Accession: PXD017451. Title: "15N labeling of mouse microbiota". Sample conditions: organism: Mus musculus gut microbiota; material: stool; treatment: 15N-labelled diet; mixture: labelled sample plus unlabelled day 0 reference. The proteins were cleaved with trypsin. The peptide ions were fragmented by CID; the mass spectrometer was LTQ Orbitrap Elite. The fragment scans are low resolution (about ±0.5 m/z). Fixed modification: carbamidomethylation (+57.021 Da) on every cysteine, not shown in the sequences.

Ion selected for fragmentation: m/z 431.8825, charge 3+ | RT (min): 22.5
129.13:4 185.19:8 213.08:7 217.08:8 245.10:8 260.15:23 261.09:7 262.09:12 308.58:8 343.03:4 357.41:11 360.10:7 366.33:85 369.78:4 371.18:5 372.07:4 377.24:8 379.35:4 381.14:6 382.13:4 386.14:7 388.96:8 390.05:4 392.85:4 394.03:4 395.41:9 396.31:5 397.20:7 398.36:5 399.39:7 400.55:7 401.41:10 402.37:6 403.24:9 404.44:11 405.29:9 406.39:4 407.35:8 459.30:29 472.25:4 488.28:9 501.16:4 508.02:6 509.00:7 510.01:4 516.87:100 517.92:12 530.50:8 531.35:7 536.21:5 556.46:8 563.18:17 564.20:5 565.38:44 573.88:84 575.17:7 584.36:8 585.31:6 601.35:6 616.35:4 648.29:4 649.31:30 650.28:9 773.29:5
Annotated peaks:
516.87 y10++
573.88 y11++
565.38 b11-H2O++
260.15 y2+
488.28 y5+
575.17 b5+
360.10 y7++
371.18 b3-H2O+
648.29 y6+
Top hit: FLQDAACGGNLK, probability 80% or something else, probability 20%
Measured neutral mass: 1292.626 Da